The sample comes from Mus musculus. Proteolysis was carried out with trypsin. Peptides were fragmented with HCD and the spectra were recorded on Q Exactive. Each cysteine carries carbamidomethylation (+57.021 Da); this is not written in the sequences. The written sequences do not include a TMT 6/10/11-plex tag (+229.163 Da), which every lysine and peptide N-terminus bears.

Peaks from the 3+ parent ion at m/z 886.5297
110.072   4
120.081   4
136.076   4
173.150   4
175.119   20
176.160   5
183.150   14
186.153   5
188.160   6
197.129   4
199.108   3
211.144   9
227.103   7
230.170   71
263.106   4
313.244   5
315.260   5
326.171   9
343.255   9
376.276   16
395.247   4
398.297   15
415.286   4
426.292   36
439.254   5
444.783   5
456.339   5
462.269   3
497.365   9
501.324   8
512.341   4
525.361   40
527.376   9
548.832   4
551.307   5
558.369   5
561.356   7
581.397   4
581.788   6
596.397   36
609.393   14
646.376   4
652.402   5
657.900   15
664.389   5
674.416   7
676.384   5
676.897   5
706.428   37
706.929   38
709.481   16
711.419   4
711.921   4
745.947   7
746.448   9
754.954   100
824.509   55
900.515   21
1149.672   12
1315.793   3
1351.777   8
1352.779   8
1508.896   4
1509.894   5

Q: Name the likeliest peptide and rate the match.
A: PVVALDPIDPPGKPEVISVTR
ID confidence: confident, 99%
Alternatives: none

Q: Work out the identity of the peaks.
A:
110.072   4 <n/a>
120.081   4 <n/a>
136.076   4 <n/a>
173.150   4 <n/a>
175.119   20 <y1>
176.160   5 <n/a>
183.150   14 <int PI-CO>
186.153   5 <n/a>
188.160   6 <n/a>
197.129   4 <n/a>
199.108   3 <int PE-CO>
211.144   9 <int PI>
227.103   7 <int PE>
230.170   71 <cleaved tag>
263.106   4 <n/a>
313.244   5 <n/a>
315.260   5 <n/a>
326.171   9 <int LDP>
343.255   9 <n/a>
376.276   16 <n/a>
395.247   4 <n/a>
398.297   15 <a2>
415.286   4 <int GK>
426.292   36 <b2>
439.254   5 <int LDPI>
444.783   5 <n/a>
456.339   5 <n/a>
462.269   3 <y4>
497.365   9 <a3>
501.324   8 <n/a>
512.341   4 <int PGK>
525.361   40 <b3>
527.376   9 <n/a>
548.832   4 <n/a>
551.307   5 <n/a>
558.369   5 <n/a>
561.356   7 <n/a>
581.397   4 <n/a>
581.788   6 <n/a>
596.397   36 <b4>
609.393   14 <int PPGK>
646.376   4 <n/a>
652.402   5 <n/a>
657.900   15 <y10++>
664.389   5 <n/a>
674.416   7 <y6>
676.384   5 <n/a>
676.897   5 <n/a>
706.428   37 <y11++>
706.929   38 <y11++ M+1>
709.481   16 <b5>
711.419   4 <n/a>
711.921   4 <n/a>
745.947   7 <y12-H2O++>
746.448   9 <y12-NH3++>
754.954   100 <y12++>
824.509   55 <b6>
900.515   21 <y8>
1149.672   12 <b9>
1315.793   3 <n/a>
1351.777   8 <n/a>
1352.779   8 <n/a>
1508.896   4 <y12>
1509.894   5 <y12 M+1>